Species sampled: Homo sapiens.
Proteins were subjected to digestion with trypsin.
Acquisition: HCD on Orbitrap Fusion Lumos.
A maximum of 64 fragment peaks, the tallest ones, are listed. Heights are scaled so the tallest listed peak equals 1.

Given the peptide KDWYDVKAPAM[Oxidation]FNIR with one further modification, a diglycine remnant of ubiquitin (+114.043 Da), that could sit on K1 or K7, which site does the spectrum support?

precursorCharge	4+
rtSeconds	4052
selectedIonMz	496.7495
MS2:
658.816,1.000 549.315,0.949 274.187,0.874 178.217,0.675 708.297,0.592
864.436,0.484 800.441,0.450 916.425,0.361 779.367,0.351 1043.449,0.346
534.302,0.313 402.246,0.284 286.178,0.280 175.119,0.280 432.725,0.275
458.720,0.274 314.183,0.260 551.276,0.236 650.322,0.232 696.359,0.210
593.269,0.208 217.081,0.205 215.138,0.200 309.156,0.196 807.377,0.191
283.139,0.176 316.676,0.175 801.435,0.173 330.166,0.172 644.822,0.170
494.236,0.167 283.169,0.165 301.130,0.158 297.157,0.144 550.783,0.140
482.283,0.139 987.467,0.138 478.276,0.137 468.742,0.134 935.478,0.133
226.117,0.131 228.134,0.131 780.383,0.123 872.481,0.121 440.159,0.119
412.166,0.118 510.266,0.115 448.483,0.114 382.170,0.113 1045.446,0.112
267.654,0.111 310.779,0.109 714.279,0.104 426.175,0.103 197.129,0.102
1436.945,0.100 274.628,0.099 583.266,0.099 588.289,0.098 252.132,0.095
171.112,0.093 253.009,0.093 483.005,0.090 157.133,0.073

The assignment to K7 agrees with b4 at 593.269, b5 at 708.297 and b6 at 807.377, while the assignment to K1 does not. The modification is located at K7, i.e. KDWYDVK[GG]APAM[Oxidation]FNIR.

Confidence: 0.99
Peaks accounted for:
ion	m/z
y1 +R	175.12
y3 +NI	402.25
y4 +F	549.32
y5 +M[Oxidation]	696.36
y7 +PA	864.44
y7++	432.73
y8 +A	935.48
b4	593.27
b5 +D	708.30
b6 +V	807.38
b10++	644.82
y7-CH4SO	800.44
b2-H2O	226.12